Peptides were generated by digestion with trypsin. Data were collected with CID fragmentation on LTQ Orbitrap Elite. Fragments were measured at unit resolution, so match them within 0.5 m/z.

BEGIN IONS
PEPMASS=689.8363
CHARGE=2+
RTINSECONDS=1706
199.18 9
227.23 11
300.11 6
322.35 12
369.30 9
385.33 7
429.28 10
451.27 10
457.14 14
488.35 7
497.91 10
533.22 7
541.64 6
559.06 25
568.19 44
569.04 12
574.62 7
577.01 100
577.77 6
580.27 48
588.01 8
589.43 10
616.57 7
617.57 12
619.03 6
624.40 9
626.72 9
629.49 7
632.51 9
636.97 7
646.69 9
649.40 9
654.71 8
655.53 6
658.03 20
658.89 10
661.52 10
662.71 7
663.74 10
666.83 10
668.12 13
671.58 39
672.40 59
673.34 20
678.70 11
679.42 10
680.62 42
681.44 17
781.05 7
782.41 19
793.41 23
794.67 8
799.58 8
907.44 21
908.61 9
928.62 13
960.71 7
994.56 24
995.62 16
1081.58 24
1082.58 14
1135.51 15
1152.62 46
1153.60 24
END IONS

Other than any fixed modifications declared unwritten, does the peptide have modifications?
Yes, the peptide carries oxidation on M11.

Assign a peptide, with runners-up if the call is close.
LIASSNNVEEM(+15.99)R
Confidence: 0.99

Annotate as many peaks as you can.
| m/z | ion |
|---|---|
| 577.01 | y_10^2 |
| 580.27 | y_4 |
| 1152.62 | y_10 |
| 680.62 | precursor-H2O^2 |
| 1153.60 | y_10 iso1 |
| 994.56 | y_8 |
| 1081.58 | y_9 |
| 793.41 | y_6 |
| 907.44 | y_7 |
| 995.62 | y_8 iso1 |
| 1082.58 | y_9 iso1 |
| 928.62 | b_9 |
| 322.35 | y_2 |
| 227.23 | b_2 |
| 451.27 | y_3 |
| 497.91 | y_8^2 |
| 679.42 | y_5 |
| 908.61 | y_7 iso1 |
| 799.58 | b_8 |
| 385.33 | b_4 |
| 541.64 | y_9^2 |